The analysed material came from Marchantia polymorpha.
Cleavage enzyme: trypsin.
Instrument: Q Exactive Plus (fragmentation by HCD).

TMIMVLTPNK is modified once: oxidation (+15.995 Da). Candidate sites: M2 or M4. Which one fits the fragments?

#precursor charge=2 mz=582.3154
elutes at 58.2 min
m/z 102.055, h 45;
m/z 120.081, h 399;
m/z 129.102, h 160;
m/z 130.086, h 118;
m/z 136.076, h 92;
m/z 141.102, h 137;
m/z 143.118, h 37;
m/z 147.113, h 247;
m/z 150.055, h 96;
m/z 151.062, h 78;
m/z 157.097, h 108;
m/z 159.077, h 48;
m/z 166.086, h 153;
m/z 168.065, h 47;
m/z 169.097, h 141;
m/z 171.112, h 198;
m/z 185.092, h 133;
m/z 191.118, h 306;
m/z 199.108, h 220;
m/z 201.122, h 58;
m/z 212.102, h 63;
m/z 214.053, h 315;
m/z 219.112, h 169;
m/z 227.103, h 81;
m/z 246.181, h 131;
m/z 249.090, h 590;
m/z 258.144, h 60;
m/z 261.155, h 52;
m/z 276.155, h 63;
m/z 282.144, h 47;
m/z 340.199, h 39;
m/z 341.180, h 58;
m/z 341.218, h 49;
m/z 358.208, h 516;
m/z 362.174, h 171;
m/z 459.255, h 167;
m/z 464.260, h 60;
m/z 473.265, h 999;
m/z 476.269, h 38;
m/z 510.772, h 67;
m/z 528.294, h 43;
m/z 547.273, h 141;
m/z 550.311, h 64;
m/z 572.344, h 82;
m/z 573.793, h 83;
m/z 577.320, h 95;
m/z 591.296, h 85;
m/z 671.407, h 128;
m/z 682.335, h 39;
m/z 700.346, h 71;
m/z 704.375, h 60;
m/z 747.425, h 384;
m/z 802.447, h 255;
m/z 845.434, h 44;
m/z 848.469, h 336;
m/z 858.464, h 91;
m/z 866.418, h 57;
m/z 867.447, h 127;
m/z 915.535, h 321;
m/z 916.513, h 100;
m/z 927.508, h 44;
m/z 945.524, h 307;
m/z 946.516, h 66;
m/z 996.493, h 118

Putting the modification on M2 matches b2 at 249.090, y7 at 802.447 and y8 at 915.535; putting it on M4 does not. The modification is placed on M2, which gives TM[+15.9949]IMVLTPNK.

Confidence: 0.90
Fragment matches:
129.102 → y1-H2O
130.086 → y1-NH3
147.113 → y1
185.092 → b2-CH4SO
249.090 → b2
261.155 → y2
340.199 → y3-H2O
341.180 → y3-NH3
358.208 → y3
362.174 → b3
459.255 → y4
550.311 → p-CH4SO(2+)
572.344 → y5
573.793 → p-NH3(2+)
671.407 → y6
802.447 → y7
915.535 → y8